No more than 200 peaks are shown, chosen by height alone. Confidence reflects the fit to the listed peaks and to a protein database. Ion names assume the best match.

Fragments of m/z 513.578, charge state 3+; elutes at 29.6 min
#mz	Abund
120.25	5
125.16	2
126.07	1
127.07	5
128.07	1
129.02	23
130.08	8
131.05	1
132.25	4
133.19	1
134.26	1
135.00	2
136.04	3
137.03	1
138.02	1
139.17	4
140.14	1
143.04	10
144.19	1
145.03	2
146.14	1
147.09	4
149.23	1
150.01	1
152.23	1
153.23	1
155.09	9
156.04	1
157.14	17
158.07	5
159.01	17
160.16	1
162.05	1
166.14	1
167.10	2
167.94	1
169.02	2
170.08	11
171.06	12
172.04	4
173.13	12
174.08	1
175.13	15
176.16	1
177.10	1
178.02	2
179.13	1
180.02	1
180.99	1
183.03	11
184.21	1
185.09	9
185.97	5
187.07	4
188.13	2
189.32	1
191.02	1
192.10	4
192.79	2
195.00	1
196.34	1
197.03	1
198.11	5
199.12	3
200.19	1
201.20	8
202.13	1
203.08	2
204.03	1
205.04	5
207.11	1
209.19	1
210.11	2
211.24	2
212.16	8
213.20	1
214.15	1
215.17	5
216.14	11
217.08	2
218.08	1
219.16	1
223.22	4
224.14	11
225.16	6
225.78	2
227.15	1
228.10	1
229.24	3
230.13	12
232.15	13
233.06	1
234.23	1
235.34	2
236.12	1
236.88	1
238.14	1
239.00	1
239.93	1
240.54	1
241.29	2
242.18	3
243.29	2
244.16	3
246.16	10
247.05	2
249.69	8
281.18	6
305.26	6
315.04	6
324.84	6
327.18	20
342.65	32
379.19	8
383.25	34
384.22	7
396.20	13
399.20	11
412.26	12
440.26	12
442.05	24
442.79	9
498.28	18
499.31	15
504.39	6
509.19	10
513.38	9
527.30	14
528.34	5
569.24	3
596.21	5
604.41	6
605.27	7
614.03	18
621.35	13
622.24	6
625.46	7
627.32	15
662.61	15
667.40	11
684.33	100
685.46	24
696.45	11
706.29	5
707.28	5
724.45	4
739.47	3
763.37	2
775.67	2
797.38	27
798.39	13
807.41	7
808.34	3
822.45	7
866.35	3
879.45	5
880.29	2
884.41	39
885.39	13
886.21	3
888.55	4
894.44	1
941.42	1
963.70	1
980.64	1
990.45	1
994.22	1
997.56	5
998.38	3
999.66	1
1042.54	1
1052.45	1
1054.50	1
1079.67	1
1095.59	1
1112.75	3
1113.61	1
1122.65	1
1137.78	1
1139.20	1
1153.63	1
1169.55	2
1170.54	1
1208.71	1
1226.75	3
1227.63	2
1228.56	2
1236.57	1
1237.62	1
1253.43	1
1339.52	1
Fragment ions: b2 129.02; y1-H2O or b4²⁺ 157.14; y1 175.13; y3²⁺ 192.10; b3-H2O 198.11; b3 216.14; y2 246.16; y4²⁺ 249.69; y6²⁺ 342.65; y3 383.25; y3 M+1 384.22; a6 or y7²⁺ 399.20; y8²⁺ 442.79; y4 498.28; y12²⁺ 614.03; y5 627.32; y13²⁺ 662.61; y6 684.33; y6 M+1 685.46; y7 797.38; y7 M+1 798.39; y8 884.41; y8 M+1 885.39; y9 997.56; y9 M+1 998.38; y11 1169.55; y11 M+1 1170.54
Interpretation: GASPGGDLSIGEDHAR (99%)
Mods: none; Molecular formula: C62H99N21O25; Explained intensity: 44%; Bond coverage: 13 of 15; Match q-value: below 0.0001; Precursor neutral mass: 1537.712 Da

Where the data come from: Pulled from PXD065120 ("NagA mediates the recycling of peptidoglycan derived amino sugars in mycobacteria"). The sample was sourced from Mycolicibacterium smegmatis. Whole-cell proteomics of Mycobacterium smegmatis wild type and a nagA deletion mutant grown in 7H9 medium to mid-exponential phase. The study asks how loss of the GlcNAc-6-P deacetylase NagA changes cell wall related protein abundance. Sample details: material: whole cells; medium: Middlebrook 7H9; time: mid-exponential phase (OD600 0.8); genotype: nagA deletion mutant. The proteins were cleaved with trypsin. These spectra were measured on Orbitrap Fusion. Fragment masses are of low resolution, good to about 0.5 m/z.